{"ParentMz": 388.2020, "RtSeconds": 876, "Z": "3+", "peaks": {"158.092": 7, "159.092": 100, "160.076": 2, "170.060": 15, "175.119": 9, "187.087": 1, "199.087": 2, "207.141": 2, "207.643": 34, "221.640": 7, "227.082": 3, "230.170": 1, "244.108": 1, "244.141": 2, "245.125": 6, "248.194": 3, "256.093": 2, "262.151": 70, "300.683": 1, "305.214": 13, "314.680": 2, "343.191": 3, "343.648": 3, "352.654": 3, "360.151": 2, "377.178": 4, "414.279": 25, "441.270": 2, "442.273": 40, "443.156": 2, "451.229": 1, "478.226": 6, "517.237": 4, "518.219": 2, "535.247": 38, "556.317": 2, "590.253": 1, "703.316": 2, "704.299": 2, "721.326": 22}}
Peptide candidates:
#1 [+304.2071]-HWGTDSR - 99%
Molecular formula: C44[13C]7H76N14[15N]2O15
Error: -0.8 ppm
Bonds covered: 6 of 6
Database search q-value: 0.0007
Peptide ends: one end was not made by the enzyme
Residues whose order the peaks leave open: none
Labelled peaks: [(175.12, "y1"), (262.15, "y2"), (377.18, "y3"), (478.23, "y4"), (535.25, "y5"), (721.33, "y6"), (442.27, "b1"), (221.64, "b1++"), (314.68, "b2++"), (343.19, "b3++"), (451.23, "b5++"), (158.09, "y1-NH3"), (244.14, "y2-H2O"), (245.13, "y2-NH3"), (360.15, "y3-NH3"), (517.24, "y5-H2O"), (518.22, "y5-NH3"), (703.32, "y6-H2O"), (704.30, "y6-NH3"), (352.65, "y6-NH3++"), (414.28, "a1"), (244.11, "int. WG"), (159.09, "imm W"), (305.21, "intact tag")]

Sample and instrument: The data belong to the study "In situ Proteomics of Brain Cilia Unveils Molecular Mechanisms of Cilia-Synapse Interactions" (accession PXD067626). This sample is of Mus musculus origin. Conditions of this sample: extract: streptavidin-enriched biotinylated proteins; fraction: fraction 9. Protease used: trypsin. Note that fragmentation was by HCD.